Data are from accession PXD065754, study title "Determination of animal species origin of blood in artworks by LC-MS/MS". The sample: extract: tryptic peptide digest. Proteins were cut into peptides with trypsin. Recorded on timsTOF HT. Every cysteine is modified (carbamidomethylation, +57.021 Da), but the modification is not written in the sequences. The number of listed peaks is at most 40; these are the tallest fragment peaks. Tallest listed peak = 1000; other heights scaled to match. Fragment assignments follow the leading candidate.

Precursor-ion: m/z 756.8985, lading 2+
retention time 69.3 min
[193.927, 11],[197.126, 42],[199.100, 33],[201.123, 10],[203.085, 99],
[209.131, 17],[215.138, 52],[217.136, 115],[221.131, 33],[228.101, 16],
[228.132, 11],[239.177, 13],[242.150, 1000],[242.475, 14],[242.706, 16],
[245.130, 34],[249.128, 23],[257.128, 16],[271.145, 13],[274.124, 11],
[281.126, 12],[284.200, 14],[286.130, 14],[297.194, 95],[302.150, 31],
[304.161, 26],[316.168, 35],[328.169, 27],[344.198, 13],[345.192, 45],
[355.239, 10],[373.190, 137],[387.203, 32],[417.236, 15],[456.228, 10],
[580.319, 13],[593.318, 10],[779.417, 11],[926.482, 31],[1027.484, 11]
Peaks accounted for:
242.150	b(3)
373.190	b(4)
203.085	AM internal
215.138	IT internal
316.168	AMI internal
926.482	y(7)
304.161	y(2)
580.319	y(4)
779.417	y(6)
Leading candidate: AVAMITFAQYLQ[Deamidated]R
P(correct): 80%
Other contenders: none in contention
Observed mass: 1511.782 Da